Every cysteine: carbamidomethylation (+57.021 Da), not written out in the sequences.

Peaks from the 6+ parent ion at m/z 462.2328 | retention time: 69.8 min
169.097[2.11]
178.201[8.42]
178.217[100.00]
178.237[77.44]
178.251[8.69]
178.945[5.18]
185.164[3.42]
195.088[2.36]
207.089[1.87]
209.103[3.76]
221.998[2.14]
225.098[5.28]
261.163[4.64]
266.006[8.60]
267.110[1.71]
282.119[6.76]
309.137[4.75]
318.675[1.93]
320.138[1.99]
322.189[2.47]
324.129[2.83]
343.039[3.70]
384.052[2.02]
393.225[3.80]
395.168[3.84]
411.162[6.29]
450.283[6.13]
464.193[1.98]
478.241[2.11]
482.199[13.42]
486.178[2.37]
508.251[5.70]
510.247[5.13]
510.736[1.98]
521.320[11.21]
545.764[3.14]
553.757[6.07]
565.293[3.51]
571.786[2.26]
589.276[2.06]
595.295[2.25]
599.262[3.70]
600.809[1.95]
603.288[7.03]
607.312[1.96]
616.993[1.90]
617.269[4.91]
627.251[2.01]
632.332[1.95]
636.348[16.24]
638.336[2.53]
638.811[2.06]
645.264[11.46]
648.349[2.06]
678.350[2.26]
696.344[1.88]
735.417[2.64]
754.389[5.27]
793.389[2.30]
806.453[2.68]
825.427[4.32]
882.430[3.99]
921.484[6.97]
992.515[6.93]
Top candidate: SGHEAYIVSHNM[Oxidation]LLAHADAVDAFRK
Assignment confidence: 99%
Modifications: oxidation on M12
Formula: C121H186N36O37S
Monoisotopic mass: 2767.3500 Da
Mass error: +1.1 ppm
Intensity explained: 30%
Cleavages seen: 13 of 24
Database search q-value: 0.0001
Precursor neutral mass: 2767.353 Da
What each peak is: {"y4²⁺": 261.163, "b3": 282.119, "y5²⁺": 318.675, "internal LAH": 322.189, "internal GHE": 324.129, "internal LAHA": 393.225, "internal GHEA": 395.168, "b4": 411.162, "y3": 450.283, "b5-H2O": 464.193, "b5": 482.199, "internal SHNM[Oxidation]": 486.178, "y4": 521.320, "y10²⁺": 565.293, "b11-H2O²⁺": 589.276, "y11²⁺": 600.809, "a6": 617.269, "b6-H2O": 627.251, "y5": 636.348, "b6": 645.264, "y12-H2O²⁺": 648.349, "y6": 735.417, "y7": 806.453, "y8": 921.484, "y9": 992.515}

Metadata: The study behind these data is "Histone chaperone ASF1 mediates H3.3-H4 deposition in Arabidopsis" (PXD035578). Organism(s): Arabidopsis thaliana. The study asks whether the Arabidopsis histone chaperone ASF1 works with the HIRA (H3.3) or CAF-1 (H3.1) deposition pathway. Immunoprecipitation-mass spectrometry of tagged ASF1A and ASF1B from inflorescences identified interacting proteins, alongside genetic, chromatin and transcriptomic analyses of asf1 mutants. The protease used was trypsin. How were the ions fragmented? By HCD.